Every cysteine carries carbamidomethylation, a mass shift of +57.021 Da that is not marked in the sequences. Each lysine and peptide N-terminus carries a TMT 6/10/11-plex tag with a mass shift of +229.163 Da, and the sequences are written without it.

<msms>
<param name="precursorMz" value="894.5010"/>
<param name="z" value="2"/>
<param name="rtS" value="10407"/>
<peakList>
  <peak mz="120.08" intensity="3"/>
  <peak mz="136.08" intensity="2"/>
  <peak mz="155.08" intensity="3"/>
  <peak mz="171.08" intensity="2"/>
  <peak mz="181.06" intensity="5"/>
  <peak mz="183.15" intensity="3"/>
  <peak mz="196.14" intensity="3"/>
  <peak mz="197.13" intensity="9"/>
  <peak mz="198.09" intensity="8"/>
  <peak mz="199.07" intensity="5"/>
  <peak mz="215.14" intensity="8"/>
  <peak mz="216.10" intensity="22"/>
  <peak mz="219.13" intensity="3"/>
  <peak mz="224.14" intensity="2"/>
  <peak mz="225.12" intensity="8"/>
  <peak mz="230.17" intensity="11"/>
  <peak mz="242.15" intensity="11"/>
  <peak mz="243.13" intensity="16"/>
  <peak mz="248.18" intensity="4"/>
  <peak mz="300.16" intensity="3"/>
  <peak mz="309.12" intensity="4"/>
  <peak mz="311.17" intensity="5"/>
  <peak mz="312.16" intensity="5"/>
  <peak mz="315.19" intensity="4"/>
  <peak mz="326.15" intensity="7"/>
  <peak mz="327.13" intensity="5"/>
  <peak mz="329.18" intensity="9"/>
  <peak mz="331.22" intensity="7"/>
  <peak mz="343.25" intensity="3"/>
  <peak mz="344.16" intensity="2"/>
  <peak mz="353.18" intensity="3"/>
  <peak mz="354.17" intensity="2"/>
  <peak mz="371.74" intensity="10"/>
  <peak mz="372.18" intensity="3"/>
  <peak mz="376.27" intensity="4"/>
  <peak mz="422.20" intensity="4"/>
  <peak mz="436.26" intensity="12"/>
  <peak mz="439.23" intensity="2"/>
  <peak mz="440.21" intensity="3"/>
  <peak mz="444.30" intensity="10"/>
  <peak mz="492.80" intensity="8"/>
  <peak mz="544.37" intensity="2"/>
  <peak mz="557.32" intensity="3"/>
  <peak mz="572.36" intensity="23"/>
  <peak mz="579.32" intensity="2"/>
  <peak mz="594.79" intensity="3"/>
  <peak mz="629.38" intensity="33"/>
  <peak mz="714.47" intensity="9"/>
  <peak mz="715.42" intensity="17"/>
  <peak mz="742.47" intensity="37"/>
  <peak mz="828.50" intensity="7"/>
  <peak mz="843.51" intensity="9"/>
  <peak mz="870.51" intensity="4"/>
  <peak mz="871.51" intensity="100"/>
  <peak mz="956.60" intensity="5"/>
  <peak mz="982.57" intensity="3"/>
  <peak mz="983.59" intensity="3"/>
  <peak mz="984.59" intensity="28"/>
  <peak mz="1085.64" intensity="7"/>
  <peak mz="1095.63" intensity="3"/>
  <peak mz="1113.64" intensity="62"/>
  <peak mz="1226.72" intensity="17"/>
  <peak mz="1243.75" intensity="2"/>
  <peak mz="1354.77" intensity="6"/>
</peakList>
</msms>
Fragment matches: 219.13 (y2), 331.22 (b1), 444.30 (b2), 572.36 (b3), 629.38 (b4), 742.47 (b5), 871.51 (b6), 984.59 (b7), 1113.64 (b8), 1226.72 (b9), 1354.77 (b10), 329.18 (y3-18), 1095.63 (b8-18), 544.37 (a3), 714.47 (a5), 843.51 (a6), 956.60 (a7), 1085.64 (a8), 198.09 (int(QS-18)), 215.14 (int(LE-28)), 216.10 (int(QS)), 225.12 (int(LE-18)), 242.15 (int(LQ)), 243.13 (int(LE)), 300.16 (int(GLE)), 326.15 (int(QSQ-18)), 344.16 (int(QSQ)), 354.17 (int(EIE-18)), 372.18 (int(EIE)), 230.17 (whole tag)
Putative peptide: TLQGLEIELQSQLS (prob. 65%); alternatively TIQGLEIELQSQLS (prob. 30%)
These differ only by I and L, which have the same mass.

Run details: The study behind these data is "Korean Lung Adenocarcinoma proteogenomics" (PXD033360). The sample under study is from Homo sapiens. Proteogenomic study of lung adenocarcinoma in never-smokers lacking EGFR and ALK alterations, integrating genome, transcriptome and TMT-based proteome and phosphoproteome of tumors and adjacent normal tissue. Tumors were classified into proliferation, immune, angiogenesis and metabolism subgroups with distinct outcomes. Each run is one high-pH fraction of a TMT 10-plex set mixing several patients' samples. Sample details: material: lung tissue; clinical group: never-smoker lung adenocarcinoma without EGFR or ALK alteration; extract: tryptic peptides, high-pH reversed-phase fraction, global proteome; fraction: 10. Protein digestion was performed with trypsin. Peptides were fragmented with HCD and the spectra were recorded on Q Exactive.